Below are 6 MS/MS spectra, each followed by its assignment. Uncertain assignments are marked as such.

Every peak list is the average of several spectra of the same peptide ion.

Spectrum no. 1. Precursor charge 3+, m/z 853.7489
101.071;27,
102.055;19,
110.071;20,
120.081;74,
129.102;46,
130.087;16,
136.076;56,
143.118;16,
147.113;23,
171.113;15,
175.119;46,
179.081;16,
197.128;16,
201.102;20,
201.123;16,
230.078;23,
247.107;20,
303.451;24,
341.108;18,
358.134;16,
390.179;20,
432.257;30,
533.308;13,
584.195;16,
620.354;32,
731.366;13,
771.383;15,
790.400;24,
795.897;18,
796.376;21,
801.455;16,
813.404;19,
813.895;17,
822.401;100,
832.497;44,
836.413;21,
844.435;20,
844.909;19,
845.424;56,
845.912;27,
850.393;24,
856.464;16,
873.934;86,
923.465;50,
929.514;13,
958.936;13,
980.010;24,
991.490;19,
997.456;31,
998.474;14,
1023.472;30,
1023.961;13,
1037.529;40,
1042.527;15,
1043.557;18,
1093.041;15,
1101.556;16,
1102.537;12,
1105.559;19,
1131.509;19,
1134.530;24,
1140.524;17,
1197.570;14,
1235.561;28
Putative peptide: DNQQDLVGVELITHFSSEDGTVR
How sure: very high
Ion assignments:
immonium Q: 101.071
immonium E: 102.055
immonium H: 110.071
immonium F: 120.081
y1: 175.119
internal TV: 201.123
b2: 230.078
b3-NH3: 341.108
b3: 358.134
y4: 432.257
b5-NH3: 584.195
y13²⁺: 731.366
y14²⁺: 795.897
y15-H2O²⁺: 836.413
y15²⁺: 845.424
y15²⁺ iso1: 845.912
y8: 850.393
y16²⁺: 873.934
y17²⁺: 923.465
y18²⁺: 980.010
y9: 997.456
b18-NH3²⁺: 998.474
y19²⁺: 1037.529
y20²⁺: 1101.556
y10: 1134.530
y11: 1235.561

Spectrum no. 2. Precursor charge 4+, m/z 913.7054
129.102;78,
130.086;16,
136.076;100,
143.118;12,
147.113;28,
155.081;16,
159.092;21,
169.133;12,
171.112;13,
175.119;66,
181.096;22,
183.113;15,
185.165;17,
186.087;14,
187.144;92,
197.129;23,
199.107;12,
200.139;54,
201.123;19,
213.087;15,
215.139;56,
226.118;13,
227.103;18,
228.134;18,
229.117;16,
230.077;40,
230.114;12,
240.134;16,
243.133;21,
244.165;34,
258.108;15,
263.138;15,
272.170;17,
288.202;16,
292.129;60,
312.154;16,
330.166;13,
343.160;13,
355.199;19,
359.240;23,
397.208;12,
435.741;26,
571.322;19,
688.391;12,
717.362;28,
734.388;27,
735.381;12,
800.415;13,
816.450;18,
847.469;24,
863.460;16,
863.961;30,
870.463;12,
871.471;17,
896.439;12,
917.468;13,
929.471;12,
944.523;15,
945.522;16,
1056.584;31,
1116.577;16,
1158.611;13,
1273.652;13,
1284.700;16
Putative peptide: EKWTSTAIITQPDVGQIAGYN[Deamidated]N[Deamidated]AMNVIYGQAAPK
How sure: very low
Also possible: EKWTSTAIITQPDVGQIAGYNN[Deamidated]AMN[Deamidated]VIYGQAAPK [very low]; EKWTSTAIITQPDVGQIAGYN[Deamidated]NAMN[Deamidated]VIYGQAAPK [very low]
The site of the modification is ambiguous.
Ion assignments, taking the likeliest candidate:
y1-H2O: 129.102
y1-NH3: 130.086
immonium Y: 136.076
y1: 147.113
immonium W: 159.092
b2-H2O: 240.134
y2: 244.165
internal AGY: 292.129
internal PDV: 312.154
y6: 571.322
y7-NH3: 717.362
y7: 734.388
y7 iso1: 735.381
y8: 847.469
b8: 917.468

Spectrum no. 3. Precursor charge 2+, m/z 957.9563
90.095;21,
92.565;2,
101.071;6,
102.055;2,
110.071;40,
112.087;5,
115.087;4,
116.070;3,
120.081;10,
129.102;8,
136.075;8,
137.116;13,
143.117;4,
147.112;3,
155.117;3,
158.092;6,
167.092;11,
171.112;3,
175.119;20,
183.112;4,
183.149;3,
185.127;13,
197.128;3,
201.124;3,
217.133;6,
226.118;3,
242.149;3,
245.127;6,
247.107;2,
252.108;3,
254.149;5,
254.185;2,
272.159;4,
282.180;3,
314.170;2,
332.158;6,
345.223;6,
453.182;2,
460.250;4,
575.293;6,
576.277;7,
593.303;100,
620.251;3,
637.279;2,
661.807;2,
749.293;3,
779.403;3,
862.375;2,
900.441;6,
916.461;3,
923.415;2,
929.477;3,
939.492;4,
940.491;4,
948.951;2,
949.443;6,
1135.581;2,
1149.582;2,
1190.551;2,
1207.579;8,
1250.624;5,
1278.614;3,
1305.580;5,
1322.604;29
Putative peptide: DNNHRELLTNDPFSSR
How sure: high
Ion assignments:
immonium E: 102.055
immonium H: 110.071
immonium R-NH3: 112.087
immonium F: 120.081
y1-NH3: 158.092
y1: 175.119
y2-NH3: 245.127
internal NH: 252.108
y3-NH3: 332.158
y10²⁺: 575.293
y5-NH3: 576.277
y5: 593.303
b5-NH3: 620.251
b5: 637.279
b11²⁺: 661.807
b6-NH3: 749.293
b7-NH3: 862.375
y15²⁺: 900.441
y8: 923.415
prec-H2O²⁺: 948.951
prec-NH3²⁺: 949.443
y10: 1149.582
b10-NH3: 1190.551
b10: 1207.579
b11-NH3: 1305.580
b11: 1322.604

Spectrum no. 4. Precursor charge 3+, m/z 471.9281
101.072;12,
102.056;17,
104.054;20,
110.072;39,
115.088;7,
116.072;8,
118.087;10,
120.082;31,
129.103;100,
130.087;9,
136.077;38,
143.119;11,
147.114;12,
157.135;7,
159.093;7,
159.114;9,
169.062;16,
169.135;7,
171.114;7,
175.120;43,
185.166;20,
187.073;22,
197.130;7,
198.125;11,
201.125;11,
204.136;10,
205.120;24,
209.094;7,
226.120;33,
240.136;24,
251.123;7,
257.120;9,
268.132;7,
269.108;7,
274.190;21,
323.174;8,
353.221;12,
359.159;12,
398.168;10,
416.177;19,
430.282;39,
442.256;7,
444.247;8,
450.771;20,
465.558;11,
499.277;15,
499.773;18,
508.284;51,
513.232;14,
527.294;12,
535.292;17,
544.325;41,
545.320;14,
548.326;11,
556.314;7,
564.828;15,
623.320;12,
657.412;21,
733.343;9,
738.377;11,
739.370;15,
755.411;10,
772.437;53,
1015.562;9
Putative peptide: EGVIN[Deamidated]KDINGVVR
How sure: very high
Ion assignments:
a1: 102.056
b2-H2O: 169.062
y1: 175.120
b2: 187.073
b3-H2O: 268.132
y2: 274.190
internal N[Deamidated]KD: 359.159
y4: 430.282
y8-NH3²⁺: 442.256
y8²⁺: 450.771
y9-H2O²⁺: 499.277
y9-NH3²⁺: 499.773
y9²⁺: 508.284
y5-NH3: 527.294
y5: 544.325
y5 iso1: 545.320
y10-NH3²⁺: 556.314
y10²⁺: 564.828
y6: 657.412
b7-H2O: 739.370
y7-NH3: 755.411
y7: 772.437
y9: 1015.562

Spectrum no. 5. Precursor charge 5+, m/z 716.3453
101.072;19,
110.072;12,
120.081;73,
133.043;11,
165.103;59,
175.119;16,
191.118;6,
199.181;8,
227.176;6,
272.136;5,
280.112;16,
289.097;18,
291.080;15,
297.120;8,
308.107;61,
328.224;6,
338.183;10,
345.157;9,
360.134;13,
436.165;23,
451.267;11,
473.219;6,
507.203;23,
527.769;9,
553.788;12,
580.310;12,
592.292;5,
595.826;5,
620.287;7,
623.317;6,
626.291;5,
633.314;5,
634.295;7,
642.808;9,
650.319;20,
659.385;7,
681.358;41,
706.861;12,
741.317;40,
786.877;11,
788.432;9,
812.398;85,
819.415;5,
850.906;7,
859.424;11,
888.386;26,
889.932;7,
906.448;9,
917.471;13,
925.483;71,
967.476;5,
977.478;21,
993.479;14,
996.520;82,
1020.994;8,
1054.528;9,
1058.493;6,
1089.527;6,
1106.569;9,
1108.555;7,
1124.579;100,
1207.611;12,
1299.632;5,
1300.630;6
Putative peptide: DR[Deamidated]PEQDFLGIEVHSPGVGAC[Carbamidomethyl]LSSAHEEGLSNLR
How sure: low
Also possible: DRPEQ[Deamidated]DFLGIEVHSPGVGAC[Carbamidomethyl]LSSAHEEGLSNLR [very low]
The site of the modification is ambiguous.
Ion assignments, taking the likeliest candidate:
immonium Q: 101.072
immonium H: 110.072
immonium F: 120.081
immonium C(cam): 133.043
y1: 175.119
internal GAC[Carbamidomethyl]: 289.097
internal AC[Carbamidomethyl]L: 345.157
y9²⁺: 527.769
y12²⁺: 650.319
y6: 659.385
y13²⁺: 706.861
y14²⁺: 786.877
y7: 788.432
y16²⁺: 850.906
y25³⁺: 859.424
y8: 917.471
y19²⁺: 977.478
y20²⁺: 1020.994
y9: 1054.528
y21²⁺: 1089.527
y12: 1299.632
y12 iso1: 1300.630

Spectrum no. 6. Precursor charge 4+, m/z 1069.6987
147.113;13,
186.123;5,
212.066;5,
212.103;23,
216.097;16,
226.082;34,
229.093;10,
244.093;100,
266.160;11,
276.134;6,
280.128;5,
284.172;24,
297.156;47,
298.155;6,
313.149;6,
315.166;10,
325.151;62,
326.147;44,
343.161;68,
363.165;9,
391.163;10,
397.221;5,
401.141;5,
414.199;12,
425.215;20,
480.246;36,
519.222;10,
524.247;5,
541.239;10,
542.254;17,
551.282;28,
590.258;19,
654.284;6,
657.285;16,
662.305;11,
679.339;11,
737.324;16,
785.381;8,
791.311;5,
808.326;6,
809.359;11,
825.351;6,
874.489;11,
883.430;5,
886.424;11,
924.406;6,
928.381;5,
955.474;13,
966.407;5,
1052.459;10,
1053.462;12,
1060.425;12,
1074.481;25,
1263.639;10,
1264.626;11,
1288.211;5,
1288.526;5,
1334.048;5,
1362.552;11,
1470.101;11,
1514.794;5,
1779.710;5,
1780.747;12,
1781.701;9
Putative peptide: ENVAPNNVDNN[Deamidated]GVNTGSGGTMLHSDGSSMN[Deamidated]NDGMTKDEEHK
How sure: very low
Also possible: ENVAPNNVDNN[Deamidated]GVNTGSGGTMLHSDGSSMNN[Deamidated]DGMTKDEEHK [very low]; ENVAPNNVDNNGVNTGSGGTMLHSDGSSMN[Deamidated]N[Deamidated]DGMTKDEEHK [very low]; ENVAPNNVDNNGVN[Deamidated]TGSGGTMLHSDGSSMN[Deamidated]NDGMTKDEEHK [very low]
The site of the modification is ambiguous.
Ion assignments, taking the likeliest candidate:
y1: 147.113
internal PN: 212.103
a2: 216.097
b2-H2O: 226.082
internal NN: 229.093
b2: 244.093
y2-H2O: 266.160
y2: 284.172
a3: 315.166
b3-H2O: 325.151
internal PNN: 326.147
b3: 343.161
b4: 414.199
internal PNNV: 425.215
y4-H2O: 524.247
y4: 542.254
internal PNNVDN: 654.284
y5: 657.285
y6: 785.381
y7: 886.424
y19²⁺: 1060.425
y9: 1074.481
y37³⁺: 1288.211
b38³⁺: 1288.526

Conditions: Origin (species): Escherichia coli. Fragmented by HCD.